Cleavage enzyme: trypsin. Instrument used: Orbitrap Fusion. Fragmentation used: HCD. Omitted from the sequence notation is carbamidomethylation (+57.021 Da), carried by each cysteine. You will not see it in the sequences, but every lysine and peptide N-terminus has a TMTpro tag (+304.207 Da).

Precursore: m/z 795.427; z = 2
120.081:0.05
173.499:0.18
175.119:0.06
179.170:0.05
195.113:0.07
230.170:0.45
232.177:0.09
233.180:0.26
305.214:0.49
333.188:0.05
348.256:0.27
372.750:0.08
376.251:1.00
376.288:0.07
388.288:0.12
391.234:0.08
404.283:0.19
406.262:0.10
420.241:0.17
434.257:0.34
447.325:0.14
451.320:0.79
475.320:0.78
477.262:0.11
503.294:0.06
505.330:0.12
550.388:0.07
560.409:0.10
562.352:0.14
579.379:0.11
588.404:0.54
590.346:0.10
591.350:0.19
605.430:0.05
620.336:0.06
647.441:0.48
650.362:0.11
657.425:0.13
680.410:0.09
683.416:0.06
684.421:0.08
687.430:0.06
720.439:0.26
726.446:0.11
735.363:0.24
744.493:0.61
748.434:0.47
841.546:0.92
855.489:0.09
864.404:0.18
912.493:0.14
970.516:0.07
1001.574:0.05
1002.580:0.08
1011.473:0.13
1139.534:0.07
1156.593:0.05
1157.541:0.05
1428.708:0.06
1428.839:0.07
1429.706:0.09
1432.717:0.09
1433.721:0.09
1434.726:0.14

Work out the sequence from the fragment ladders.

A neutral mass of 1588.839 Da follows from the precursor at m/z 795.427 with charge 2+.

Starting from water plus a proton (19.018), the y series reads from the C-terminus:
y1 451.320: +432.302 = K(+304.21)
y2 579.379: +128.059 = Q
y3 726.446: +147.067 = F
y4 855.489: +129.043 = E
y5 970.516: +115.027 = D
y6 1156.593: +186.077 = W
Intact peptide (MH+) less the final y ion: 433.25 = E with the terminal +304.21

b ladder, read from the N-terminal end, beginning with a proton (1.007):
b1 434.257: +433.250 = E with the terminal +304.21
b2 620.336: +186.079 = W
b3 735.363: +115.027 = D
b4 864.404: +129.041 = E
b5 1011.473: +147.069 = F
b6 1139.534: +128.061 = Q
Delta (MH+ - H2O - last b): 432.30 = K(+304.21)

The spectrum matches EWDEFQK, whose calculated mass is 1588.838 Da.

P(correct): 99%
Assignments:
imm. F: 120.081
tag ion: 305.214
a1+: 406.262
b1+: 434.257
y1+: 451.320
y2-NH3+: 562.352
y2+: 579.379
b2+: 620.336
y3+: 726.446
b3+: 735.363
y4+: 855.489
b4+: 864.404
y5+: 970.516
b5+: 1011.473
b6+: 1139.534
y6+: 1156.593
Probable co-eluting peptide: AVLCPPPVK, 2+, precursor 794.99. Ions: b2+ 475.320, y2+ 550.388, b3+ 588.404, y3+ 647.441, y4+ 744.493, b4+ 748.434, y5+ 841.546, y6+ 1001.574